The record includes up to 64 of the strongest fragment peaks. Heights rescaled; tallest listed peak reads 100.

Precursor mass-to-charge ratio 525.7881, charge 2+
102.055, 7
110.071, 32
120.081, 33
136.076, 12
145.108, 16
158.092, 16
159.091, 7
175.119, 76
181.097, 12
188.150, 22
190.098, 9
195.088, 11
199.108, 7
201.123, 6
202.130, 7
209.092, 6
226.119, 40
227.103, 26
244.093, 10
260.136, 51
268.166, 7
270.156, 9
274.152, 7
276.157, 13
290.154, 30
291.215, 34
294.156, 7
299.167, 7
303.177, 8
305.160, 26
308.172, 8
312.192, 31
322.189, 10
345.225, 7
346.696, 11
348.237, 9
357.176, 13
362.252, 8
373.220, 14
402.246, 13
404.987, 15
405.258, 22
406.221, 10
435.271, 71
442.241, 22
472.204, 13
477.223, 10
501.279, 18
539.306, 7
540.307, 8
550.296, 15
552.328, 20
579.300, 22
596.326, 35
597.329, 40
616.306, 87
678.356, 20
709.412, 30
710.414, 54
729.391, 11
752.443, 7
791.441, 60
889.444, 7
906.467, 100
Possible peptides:
  [iTRAQ4plex]-DLQDLFR: moderate, 70%
  [iTRAQ4plex]-DLQDIFR: very weak, 30%
Precursor neutral mass: 1049.562 Da
Ion assignments, taking the likeliest candidate:
y1: 175.119
y2: 322.189
y3: 435.271
y4: 550.296
y5: 678.356
y6: 791.441
b1: 260.136
b2: 373.220
b3: 501.279
b4: 616.306
b5: 729.391
y1-NH3: 158.092
y2-NH3: 305.160
a2: 345.225
internal-LQD: 357.176
imm(F): 120.081
intact tag: 145.108

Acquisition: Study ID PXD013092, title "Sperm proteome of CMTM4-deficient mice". Sample species: Mus musculus. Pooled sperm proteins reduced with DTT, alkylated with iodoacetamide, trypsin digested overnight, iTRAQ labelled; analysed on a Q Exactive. Recorded for this sample: material: sperm; itraq mix: Cmtm4 knockout and wild type. Digestion: trypsin. Instrument: Q Exactive.